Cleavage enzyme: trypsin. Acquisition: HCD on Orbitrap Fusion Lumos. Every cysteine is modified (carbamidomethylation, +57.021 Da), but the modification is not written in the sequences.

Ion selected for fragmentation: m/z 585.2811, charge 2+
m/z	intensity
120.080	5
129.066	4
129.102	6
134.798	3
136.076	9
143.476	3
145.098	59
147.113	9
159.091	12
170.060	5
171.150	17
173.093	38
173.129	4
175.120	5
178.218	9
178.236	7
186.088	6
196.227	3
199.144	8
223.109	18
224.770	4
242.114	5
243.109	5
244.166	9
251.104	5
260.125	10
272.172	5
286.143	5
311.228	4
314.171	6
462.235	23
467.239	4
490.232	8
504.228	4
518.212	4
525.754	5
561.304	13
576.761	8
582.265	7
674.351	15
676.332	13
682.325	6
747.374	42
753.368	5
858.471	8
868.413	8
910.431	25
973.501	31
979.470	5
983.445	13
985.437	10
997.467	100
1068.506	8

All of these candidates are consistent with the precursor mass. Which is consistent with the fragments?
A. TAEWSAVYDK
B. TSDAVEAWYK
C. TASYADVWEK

Answer: C
Count the b and y ions that match: 5 for A, 2 for B and 10 for C.

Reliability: 0.99
Assigned peaks: 129.102 [y1-18], 136.076 [immonium Y], 145.098 [a2], 147.113 [y1], 159.091 [immonium W], 173.093 [b2], 223.109 [internal SY-28], 242.114 [b3-18], 251.104 [internal SY], 260.125 [b3], 286.143 [internal ADV], 462.235 [y3], 490.232 [y8-18^2+], 525.754 [y9-18^2+], 561.304 [y4], 576.761 [prec-17^2+], 676.332 [y5], 747.374 [y6], 910.431 [y7], 997.467 [y8], 1068.506 [y9]